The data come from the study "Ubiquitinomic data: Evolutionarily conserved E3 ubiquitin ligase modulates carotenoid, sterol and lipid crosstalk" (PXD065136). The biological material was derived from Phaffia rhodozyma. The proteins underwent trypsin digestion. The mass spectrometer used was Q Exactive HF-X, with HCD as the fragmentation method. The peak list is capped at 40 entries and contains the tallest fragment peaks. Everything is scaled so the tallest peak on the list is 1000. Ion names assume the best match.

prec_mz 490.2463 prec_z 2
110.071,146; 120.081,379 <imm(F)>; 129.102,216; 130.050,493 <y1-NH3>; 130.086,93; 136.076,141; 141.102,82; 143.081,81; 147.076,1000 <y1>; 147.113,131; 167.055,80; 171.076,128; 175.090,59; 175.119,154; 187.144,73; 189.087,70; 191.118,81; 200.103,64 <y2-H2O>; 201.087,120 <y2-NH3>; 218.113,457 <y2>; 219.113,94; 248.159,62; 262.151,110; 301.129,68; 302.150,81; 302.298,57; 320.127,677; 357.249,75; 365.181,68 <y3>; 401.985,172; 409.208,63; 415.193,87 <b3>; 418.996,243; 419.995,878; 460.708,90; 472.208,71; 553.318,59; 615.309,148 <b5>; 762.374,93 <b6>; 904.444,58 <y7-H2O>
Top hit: GK(+114.04)DSIFAQ (0.98)
Mods: a diglycine remnant of ubiquitin on K2; Molecular formula: C42H66N12O15; Monoisotopic mass: 978.4771 Da; Precursor error: +1.0 ppm; Explained intensity: 41%; Cleavages seen: 4 of 7; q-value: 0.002; Specificity: one end was not made by the enzyme; Order not shown by the fragments: G1-D3, S4-I5